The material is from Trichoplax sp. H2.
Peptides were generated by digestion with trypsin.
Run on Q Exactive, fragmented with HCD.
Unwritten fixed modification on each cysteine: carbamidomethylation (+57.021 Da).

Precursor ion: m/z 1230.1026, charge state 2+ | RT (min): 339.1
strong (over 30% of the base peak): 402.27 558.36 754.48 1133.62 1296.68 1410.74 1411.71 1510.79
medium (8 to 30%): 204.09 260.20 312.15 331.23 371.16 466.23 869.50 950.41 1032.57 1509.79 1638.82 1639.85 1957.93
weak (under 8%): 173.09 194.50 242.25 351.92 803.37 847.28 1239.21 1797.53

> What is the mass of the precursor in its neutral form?
M = (m/z − 1.00728) × 2 = 2458.191 Da.

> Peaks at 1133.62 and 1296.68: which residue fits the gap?
A gap of 163.06 fits tyrosine (Y), residue mass 163.06.

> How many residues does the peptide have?
Peptide length = 23 residues.

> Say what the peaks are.
260.20	y2
331.23	y3
402.27	y4
558.36	y6
754.48	y8
869.50	y9
1032.57	y10
1133.62	y11
1296.68	y12
1410.74	y13
1509.79	y14
1638.82	y15
1957.93	y18
173.09	b2
950.41	b9
371.16	b4-H2O
803.37	b8-H2O
312.15	int(DPV)

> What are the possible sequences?
ATESLGDFEVNYTYDPVGVAALK - 99%

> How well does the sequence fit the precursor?
Using the theoretical m/z of 1230.1025, one obtains an error of +0.1 ppm.